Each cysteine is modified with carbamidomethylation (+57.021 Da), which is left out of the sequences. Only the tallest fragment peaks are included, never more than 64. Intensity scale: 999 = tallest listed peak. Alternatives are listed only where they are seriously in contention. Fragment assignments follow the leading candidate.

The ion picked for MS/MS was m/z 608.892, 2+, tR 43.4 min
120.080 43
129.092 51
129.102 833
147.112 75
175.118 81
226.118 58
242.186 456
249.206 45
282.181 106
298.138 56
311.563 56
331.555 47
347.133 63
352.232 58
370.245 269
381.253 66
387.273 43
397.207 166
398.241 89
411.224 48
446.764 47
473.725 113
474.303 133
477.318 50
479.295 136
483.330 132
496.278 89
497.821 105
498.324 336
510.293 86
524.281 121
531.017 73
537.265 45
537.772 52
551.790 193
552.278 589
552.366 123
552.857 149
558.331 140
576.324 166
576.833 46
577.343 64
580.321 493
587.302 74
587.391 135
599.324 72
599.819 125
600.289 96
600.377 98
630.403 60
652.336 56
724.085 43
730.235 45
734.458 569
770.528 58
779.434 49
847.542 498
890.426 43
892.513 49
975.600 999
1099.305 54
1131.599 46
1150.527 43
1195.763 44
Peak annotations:
* 175.118 = y1+ +R
* 387.273 = y3+ +VL
* 474.303 = y4+ +S
* 587.391 = y5+ +L
* 734.458 = y6+ +F
* 847.542 = y7+ +I
* 975.600 = y8+ +Q
* 242.186 = b2+ +LK
* 370.245 = b3+ +Q
* 483.330 = b4+ +I
* 630.403 = b5+ +F
* 479.295 = y8-H2O++
* 352.232 = b3-H2O+
* 600.377 = precursor-NH3++
* 120.080 = F immonium
Call: LKQIFLSVLR
Estimated probability: 99%
Not ruled out: none
Molecular formula: C58H101N15O13 | Calculated mass: 1215.7703 Da | Bond coverage: 7 of 9 | Precursor neutral mass: 1215.769 Da

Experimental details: Experimental condition: run type: standard. Fragmented by HCD. Source: synthetic peptides.